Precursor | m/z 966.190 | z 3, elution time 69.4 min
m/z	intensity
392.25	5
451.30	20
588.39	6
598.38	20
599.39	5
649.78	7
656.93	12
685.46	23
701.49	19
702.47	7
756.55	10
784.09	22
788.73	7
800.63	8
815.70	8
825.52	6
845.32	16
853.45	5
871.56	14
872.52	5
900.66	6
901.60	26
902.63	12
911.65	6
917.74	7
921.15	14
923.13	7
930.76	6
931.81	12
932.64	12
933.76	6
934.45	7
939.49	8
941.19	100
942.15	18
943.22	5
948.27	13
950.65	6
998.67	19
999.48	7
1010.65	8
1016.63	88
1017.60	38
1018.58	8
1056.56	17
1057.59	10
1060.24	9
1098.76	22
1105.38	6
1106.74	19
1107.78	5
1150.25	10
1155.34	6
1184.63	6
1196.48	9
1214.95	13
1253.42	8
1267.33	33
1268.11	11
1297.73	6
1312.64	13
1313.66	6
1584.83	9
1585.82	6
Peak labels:
  392.25 b1
  451.30 y1
  588.39 b3
  598.38 y2
  599.39 y2 iso1
  656.93 y9^2
  685.46 y3
  701.49 b4
  702.47 b4 iso1
  756.55 y4
  784.09 b13-H2O^2
  800.63 y12^2
  853.45 y5-H2O
  871.56 y5
  872.52 y5 iso1
  901.60 b6
  902.63 b6 iso1
  921.15 b15^2
  941.19 y15^2
  998.67 y16^2 or b7-H2O
  1016.63 b7
  1017.60 b7 iso1
  1056.56 y7
  1057.59 y7 iso1
  1098.76 y18^2
  1106.74 b19^2
  1150.25 b20^2
  1155.34 y19^2
  1184.63 y8
  1214.95 b21-H2O^2
  1253.42 y21^2
  1297.73 b10
  1312.64 y9
  1313.66 y9 iso1
  1584.83 b13
  1585.82 b13 iso1
Proposed peptide: (tmtpro)-SPVISIDPPSSTVQQGQDASFK(tmtpro) [99%]
Modified residues: a TMTpro tag on the N-terminus and a TMTpro tag on K22
Intensity explained: 71%
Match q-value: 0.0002
From protein: Basement membrane-specific heparan sulfate proteoglycan core protein (HSPG2, P98160)
Species: Homo sapiens
Precursor neutral mass: 2895.548 Da
Residues whose order the peaks leave open: P2-V3, S5-I6, P8-S10, S11-V13, G16-Q17

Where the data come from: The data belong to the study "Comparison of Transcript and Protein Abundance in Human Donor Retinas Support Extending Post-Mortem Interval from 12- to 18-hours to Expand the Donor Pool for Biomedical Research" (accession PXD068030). Sample organism: Homo sapiens. Sample details: material: retina (macular punch inferior to fovea); mixed in multiplex: post-mortem interval 12 h and 18 h, 7 donors; fraction: high pH fraction 24% acetonitrile. Enzymatic digestion was performed using trypsin. Data were collected with CID fragmentation on Orbitrap Eclipse. Fragments were measured at unit resolution, so match them within 0.5 m/z.